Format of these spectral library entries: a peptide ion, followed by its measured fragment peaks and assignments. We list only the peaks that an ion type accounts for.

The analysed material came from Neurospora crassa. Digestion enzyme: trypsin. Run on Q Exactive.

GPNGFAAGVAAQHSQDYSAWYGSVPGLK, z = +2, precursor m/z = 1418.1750
110.072	1	Imm-H
127.087	4	a2+
129.103	7	y1-H2O+
136.076	1	Imm-Y
147.113	7	y1+
155.082	18	b2+
159.092	4	Imm-W
212.103	2	int PN
242.186	2	y2-H2O+
260.198	7	y2+
268.166	16	int PGL
269.124	6	b3+
317.219	8	y3+
326.145	3	b4+
396.262	5	y4-H2O+
414.272	100	y4+
445.218	3	a5+
456.189	2	b5-NH3+
473.213	1	b5+
513.340	5	y5+
527.223	4	b6-NH3+
544.250	3	b6+
597.278	3	b7-H2O+
598.269	2	b7-NH3+
600.367	2	y6+
655.285	1	b8-NH3+
657.393	9	y7+
753.367	1	b9-H2O+
754.357	2	b9-NH3+
820.463	5	y8+
1006.518	2	y9+
1164.595	1	y11+
1178.557	3	b13+
P(correct): 0.99

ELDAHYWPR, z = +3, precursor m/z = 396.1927
102.055	9	a1+
110.072	100	Imm-H
112.087	11	Imm-R-NH3
136.076	28	Imm-Y
158.093	8	y1-NH3+
159.092	58	Imm-W
175.119	50	y1+
215.139	11	a2+
225.124	6	b2-H2O+
255.147	25	y2-NH3+
272.173	35	y2+
324.130	21	int DAH
379.691	25	y5++
458.252	26	y3+
472.725	6	y7++
621.311	68	y4+
758.374	9	y5+
P(correct): 0.99

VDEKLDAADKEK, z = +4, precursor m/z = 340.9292
101.108	10	Imm-K
102.055	10	Imm-E
129.103	100	y1-H2O+
130.087	10	y1-NH3+
147.113	10	y1+
187.108	3	a2+
255.145	9	y9++++
258.145	16	y2-H2O+
276.156	11	y2+
295.662	4	y5++
331.183	3	y6++
404.250	11	y3+
519.277	12	y4+
590.316	14	y5+
661.354	10	y6+
776.376	10	y7+
P(correct): 0.99